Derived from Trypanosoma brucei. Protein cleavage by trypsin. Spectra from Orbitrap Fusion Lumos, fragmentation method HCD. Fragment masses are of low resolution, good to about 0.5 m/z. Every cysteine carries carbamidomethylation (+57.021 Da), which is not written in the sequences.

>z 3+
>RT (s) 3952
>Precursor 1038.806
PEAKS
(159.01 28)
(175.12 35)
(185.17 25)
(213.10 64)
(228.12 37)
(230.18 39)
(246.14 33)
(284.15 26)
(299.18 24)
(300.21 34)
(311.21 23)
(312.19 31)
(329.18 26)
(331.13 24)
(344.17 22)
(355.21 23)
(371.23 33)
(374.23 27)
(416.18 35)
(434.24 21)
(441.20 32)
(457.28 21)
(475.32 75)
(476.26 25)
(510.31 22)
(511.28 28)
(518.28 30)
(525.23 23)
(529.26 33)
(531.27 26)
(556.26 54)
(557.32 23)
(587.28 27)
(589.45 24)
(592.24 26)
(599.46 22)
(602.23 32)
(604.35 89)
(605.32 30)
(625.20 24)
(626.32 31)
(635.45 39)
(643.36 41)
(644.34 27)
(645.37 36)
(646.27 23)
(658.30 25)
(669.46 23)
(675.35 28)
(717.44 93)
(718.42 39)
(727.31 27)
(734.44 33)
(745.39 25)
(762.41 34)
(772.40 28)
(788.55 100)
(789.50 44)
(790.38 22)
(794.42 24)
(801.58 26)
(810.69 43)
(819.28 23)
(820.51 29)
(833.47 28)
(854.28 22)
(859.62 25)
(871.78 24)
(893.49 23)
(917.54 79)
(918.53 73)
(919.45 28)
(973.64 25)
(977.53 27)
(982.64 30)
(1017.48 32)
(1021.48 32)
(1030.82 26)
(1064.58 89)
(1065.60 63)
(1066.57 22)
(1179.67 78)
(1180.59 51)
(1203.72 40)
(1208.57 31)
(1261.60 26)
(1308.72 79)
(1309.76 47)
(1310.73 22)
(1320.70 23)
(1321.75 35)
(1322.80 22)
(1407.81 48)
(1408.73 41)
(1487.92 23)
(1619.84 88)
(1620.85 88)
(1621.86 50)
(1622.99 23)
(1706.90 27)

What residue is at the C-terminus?
R, arginine.

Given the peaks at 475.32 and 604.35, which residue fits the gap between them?
For a gap of 129.03, the match is glutamate (E), with residue mass 129.04.

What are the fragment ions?
175.12 y1 | 230.18 b3 | 246.14 y2 | 374.23 y3 | 416.18 b5 | 457.28 y4-H2O | 475.32 y4 | 476.26 y4 iso1 | 604.35 y5 | 605.32 y5 iso1 | 717.44 y6 | 718.42 y6 iso1 | 734.44 b8 | 788.55 y7 | 789.50 y7 iso1 | 810.69 y14²⁺ | 854.28 y15²⁺ or b18²⁺ | 917.54 y8 | 982.64 y18-H2O²⁺ | 1064.58 y9 | 1065.60 y9 iso1 | 1179.67 y10 | 1180.59 y10 iso1 | 1261.60 b14 | 1308.72 y11 | 1309.76 y11 iso1 | 1320.70 b26²⁺ | 1321.75 y24²⁺ | 1407.81 y12 | 1619.84 y14 | 1620.85 y14 iso1 | 1706.90 y15

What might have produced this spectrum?
AASADGFNPSNTGAFSPDVEDFEALETQAR [99%]

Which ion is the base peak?
The ion y7 accounts for m/z 788.55: the last 7 residues (ALETQAR), charge 1+.